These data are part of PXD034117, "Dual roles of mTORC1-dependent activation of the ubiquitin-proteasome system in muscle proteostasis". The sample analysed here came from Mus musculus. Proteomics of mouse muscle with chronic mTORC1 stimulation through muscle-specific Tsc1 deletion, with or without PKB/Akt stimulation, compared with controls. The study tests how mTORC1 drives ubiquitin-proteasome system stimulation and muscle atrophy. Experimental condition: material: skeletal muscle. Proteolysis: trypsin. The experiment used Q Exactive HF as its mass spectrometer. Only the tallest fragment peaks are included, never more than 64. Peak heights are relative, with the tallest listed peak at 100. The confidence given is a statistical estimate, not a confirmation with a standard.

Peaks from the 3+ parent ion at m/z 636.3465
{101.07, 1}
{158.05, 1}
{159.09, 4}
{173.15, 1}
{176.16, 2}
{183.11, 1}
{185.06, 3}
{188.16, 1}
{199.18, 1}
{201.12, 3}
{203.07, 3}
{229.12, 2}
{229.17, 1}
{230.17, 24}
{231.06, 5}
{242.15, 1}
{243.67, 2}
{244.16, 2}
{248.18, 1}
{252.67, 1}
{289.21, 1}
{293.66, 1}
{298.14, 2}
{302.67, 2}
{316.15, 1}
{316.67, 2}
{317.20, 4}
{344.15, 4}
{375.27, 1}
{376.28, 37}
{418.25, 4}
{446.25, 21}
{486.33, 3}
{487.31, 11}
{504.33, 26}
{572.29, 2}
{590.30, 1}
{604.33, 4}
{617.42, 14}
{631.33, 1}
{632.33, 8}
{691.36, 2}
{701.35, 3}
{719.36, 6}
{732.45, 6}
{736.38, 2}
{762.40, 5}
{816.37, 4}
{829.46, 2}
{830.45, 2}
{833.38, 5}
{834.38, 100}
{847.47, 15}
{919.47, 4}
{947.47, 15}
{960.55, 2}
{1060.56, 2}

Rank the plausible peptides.
[TMT6plex]-SEWSDLLN[Deamidated]DLQK[TMT6plex] - very strong

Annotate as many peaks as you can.
101.07	imm. Q
159.09	imm. W
185.06	internal-SD-H2O
201.12	internal-DL-CO
203.07	internal-SD
229.12	internal-DL
230.17	cleaved tag
231.06	internal-N[Deamidated]D
242.15	internal-LQ
244.16	y2-NH3++
252.67	y2++
289.21	a1+
298.14	internal-SDL-H2O
316.15	internal-SDL
317.20	b1+
344.15	internal-LN[Deamidated]D
376.28	y1+
418.25	a2+
446.25	b2+
486.33	y2-H2O+
487.31	y2-NH3+
504.33	y2+
604.33	a3+
617.42	y3+
632.33	b3+
691.36	a4+
701.35	b4-H2O+
719.36	b4+
732.45	y4+
816.37	b5-H2O+
829.46	y5-H2O+
830.45	y5-NH3+
834.38	b5+
847.47	y5+
919.47	a6+
947.47	b6+
960.55	y6+
1060.56	b7+

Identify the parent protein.
ATP-dependent 6-phosphofructokinase, muscle type (Pfkm, P47857), residues 130 to 141.

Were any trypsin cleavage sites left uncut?
None present.